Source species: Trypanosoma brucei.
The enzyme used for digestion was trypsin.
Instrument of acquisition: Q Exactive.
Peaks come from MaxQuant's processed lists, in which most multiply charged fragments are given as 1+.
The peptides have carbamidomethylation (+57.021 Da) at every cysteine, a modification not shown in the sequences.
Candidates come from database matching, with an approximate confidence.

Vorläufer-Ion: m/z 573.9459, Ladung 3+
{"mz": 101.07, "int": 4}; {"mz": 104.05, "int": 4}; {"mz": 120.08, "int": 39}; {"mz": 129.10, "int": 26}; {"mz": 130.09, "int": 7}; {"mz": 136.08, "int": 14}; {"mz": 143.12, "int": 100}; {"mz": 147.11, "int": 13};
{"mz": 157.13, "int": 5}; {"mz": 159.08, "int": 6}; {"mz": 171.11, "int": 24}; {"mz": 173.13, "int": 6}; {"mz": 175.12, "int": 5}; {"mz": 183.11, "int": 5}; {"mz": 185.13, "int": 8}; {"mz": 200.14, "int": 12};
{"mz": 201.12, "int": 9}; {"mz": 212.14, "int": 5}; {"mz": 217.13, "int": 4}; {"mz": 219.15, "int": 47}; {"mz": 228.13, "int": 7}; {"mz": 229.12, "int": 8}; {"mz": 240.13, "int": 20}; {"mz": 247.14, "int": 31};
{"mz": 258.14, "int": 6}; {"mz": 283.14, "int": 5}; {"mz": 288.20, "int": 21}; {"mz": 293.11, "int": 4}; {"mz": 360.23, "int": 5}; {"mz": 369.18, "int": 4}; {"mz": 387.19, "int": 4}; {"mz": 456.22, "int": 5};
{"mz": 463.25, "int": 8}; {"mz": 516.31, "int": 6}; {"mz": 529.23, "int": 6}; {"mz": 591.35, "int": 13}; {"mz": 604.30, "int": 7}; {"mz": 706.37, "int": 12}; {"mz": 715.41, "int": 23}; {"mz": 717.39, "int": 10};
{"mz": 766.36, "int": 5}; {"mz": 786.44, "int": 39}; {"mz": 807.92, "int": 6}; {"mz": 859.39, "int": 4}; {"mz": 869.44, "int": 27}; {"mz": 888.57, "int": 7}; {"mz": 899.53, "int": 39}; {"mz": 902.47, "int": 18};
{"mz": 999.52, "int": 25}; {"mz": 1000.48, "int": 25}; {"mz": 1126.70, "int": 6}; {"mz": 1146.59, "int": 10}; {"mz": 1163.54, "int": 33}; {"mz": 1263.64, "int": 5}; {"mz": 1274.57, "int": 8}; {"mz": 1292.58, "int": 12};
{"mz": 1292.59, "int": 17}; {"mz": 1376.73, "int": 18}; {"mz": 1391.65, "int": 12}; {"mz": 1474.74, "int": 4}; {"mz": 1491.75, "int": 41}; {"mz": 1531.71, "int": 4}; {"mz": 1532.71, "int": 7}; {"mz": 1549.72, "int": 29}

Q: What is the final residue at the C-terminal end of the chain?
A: Lysine [K].

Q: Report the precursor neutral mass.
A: That works out to 1718.816 Da: (m/z − 1.00728) × 3.

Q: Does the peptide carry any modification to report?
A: The answer is no.

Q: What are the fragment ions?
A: 147.11: y1, 463.25: y4, 591.35: y5, 706.37: y6, 869.44: y7, 1000.48: y8, 1163.54: y9, 1292.58: y10, 1391.65: y11, 1549.72: y13, 171.11: b2, 228.13: b3, 129.10: y1-H2O, 130.09: y1-NH3, 258.14: y2-NH3, 1274.57: y10-H2O, 1531.71: y13-H2O, 766.36: y13-H2O++, 143.12: a2, 200.14: a3, 159.08: GT internal, 173.13: TV-CO internal, 183.11: TV-H2O internal, 201.12: TV internal, 229.12: VE internal, 293.11: EY internal, 387.19: GTVE internal, 101.07: Imm-Q, 104.05: Imm-M, 136.08: Imm-Y, 1532.71: y13-H2O isotope

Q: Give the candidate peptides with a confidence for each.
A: GLGTVEYMYDKSTQK, 0.99

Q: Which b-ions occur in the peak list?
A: b2 and b3.

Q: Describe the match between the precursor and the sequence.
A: The error is -1.5 ppm, given a calculated m/z of 573.9468.

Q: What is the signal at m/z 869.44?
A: For m/z 869.44, the assignment is y7: the last 7 residues (YDKSTQK), charge 1+.

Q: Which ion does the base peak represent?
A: That peak, m/z 143.12, is a2: the first 2 residues (GL), charge 1+, minus CO.